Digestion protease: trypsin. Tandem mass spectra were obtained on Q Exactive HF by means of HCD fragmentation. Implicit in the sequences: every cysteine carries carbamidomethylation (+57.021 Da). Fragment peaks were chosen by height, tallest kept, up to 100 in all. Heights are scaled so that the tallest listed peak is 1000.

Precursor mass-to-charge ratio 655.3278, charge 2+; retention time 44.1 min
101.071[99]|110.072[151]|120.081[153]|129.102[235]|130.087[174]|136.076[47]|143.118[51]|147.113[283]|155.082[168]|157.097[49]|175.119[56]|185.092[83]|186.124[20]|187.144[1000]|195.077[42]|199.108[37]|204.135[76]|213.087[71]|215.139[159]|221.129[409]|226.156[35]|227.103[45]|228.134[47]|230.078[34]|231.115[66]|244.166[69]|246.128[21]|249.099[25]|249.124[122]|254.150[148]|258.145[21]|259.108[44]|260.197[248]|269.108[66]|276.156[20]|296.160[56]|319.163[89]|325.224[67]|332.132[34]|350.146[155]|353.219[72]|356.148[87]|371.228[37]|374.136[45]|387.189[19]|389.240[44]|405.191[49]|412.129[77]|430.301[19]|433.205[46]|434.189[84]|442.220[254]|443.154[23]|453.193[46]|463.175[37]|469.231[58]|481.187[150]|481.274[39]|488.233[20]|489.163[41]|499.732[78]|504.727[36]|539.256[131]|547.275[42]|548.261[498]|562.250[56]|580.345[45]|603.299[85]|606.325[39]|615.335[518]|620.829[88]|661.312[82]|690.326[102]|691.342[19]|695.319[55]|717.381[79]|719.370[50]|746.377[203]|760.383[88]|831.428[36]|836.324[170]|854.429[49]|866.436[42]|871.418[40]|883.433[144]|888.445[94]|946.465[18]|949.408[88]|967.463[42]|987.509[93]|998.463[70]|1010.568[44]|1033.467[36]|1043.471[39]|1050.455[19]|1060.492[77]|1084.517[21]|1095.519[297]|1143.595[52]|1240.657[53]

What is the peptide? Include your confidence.
TLPDHMPEELK
Reliability: secure

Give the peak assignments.
  110.07 imm H
  129.10 y1-H2O
  130.09 y1-NH3
  147.11 y1
  185.09 int. PD-CO
  187.14 a2
  199.11 int. PE-CO
  213.09 int. PD
  215.14 b2
  227.10 int. PE
  260.20 y2
  269.11 int. HM
  350.15 int. PDH
  356.15 int. PEE
  371.23 y3-H2O
  389.24 y3
  442.22 y7(2+)
  469.23 int. PEEL
  481.19 int. PDHM
  499.73 y8(2+)
  539.26 y9-H2O(2+)
  548.26 y9(2+)
  615.34 y5
  695.32 b6
  746.38 y6
  883.43 y7
  998.46 y8
  1050.46 b9
  1095.52 y9

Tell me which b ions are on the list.
b2, b6 and b9.

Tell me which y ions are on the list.
y1, y2, y3, y5, y6, y7, y8 and y9.

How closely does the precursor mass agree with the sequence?
theoretical_mz=655.3265; error=+2.0 ppm.

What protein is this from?
Nervana 3, isoform E (nrv3, M9PDX8), residues 201 to 211.